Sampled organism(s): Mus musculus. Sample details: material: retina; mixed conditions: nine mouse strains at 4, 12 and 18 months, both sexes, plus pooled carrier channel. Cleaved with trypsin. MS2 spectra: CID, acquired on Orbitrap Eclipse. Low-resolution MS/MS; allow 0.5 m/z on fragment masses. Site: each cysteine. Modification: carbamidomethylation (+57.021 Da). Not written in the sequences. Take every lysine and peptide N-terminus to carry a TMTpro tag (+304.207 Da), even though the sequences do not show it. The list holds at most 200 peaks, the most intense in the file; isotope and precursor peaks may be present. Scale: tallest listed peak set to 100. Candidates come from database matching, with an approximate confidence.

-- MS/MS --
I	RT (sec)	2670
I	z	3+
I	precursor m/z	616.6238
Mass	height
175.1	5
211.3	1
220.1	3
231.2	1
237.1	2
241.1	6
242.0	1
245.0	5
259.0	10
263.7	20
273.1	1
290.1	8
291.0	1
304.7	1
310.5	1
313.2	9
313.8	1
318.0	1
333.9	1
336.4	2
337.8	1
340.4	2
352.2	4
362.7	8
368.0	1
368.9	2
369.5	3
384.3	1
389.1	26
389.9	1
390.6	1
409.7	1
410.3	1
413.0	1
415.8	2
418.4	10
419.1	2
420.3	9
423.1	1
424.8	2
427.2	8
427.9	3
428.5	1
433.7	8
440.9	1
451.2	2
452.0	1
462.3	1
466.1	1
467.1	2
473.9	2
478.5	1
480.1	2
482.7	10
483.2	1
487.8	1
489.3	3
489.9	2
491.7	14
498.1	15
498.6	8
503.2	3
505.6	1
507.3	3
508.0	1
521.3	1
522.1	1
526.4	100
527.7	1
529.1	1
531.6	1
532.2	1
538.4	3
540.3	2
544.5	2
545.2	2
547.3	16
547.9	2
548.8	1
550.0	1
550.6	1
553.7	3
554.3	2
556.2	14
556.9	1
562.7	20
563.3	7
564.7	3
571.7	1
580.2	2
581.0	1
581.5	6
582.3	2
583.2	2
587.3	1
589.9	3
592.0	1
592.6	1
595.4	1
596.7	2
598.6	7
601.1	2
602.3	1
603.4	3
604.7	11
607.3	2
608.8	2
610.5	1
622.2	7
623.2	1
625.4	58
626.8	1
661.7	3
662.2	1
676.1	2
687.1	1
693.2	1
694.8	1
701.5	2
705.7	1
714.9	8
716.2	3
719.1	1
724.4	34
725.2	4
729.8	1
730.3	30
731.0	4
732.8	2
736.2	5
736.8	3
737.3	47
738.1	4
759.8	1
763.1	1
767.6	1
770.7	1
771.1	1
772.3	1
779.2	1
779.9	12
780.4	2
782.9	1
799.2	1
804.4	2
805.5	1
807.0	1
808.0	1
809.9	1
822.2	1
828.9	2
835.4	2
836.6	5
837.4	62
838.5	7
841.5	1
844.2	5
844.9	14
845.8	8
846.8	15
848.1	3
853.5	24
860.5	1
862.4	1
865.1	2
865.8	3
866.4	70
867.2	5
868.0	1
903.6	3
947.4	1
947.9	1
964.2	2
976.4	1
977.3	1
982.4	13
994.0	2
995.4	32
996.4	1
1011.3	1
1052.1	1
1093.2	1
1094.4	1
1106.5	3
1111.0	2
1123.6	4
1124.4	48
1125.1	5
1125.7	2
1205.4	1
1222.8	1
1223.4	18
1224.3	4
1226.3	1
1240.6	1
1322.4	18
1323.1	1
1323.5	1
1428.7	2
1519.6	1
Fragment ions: 175.1 is y1 +R, 290.1 is y2 +D, 389.1 is y3 +V, 526.4 is y4 +H, 263.7 is y4^2, 625.4 is y5 +V, 313.2 is y5^2, 724.4 is y6 +V, 362.7 is y6^2, 853.5 is y7 +E, 427.2 is y7^2, 982.4 is y8 +E, 491.7 is y8^2, 556.2 is y9^2 +E, 714.9 is y12^2 +SDD, 420.3 is b1 +D, 507.3 is b2 +S, 622.2 is b3 +D, 737.3 is b4 +D, 866.4 is b5 +E, 433.7 is b5^2, 995.4 is b6 +E, 498.1 is b6^2, 1124.4 is b7 +E, 562.7 is b7^2, 1223.4 is b8 +V, 1322.4 is b9 +V, 730.3 is b10^2 +H, 779.9 is b11^2 +V, 837.4 is b12^2 +D, 607.3 is y5-H2O, 418.4 is y7-H2O^2, 482.7 is y8-H2O^2, 547.3 is y9-H2O^2, 604.7 is y10-H2O^2, 1106.5 is b7-H2O, 389.9 is y3 isotope, 623.2 is b3 isotope, 725.2 is y6 isotope, 867.2 is b5 isotope, 996.4 is b6 isotope, 1224.3 is b8 isotope
Top candidate: DSDDEEEVVHVDR
Est. probability: 0.99
Next best: none close
Chemical formula: C69[13C]7H119N19[15N]2O32
Calculated mass: 1846.8506 Da
Backbone bonds with an ion: 12 of 12
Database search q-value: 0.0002
Source protein: Syntaxin-1B (Stx1b, P61264)
Position in protein: 13-25
Measured neutral mass: 1846.850 Da
Order not shown by the fragments: none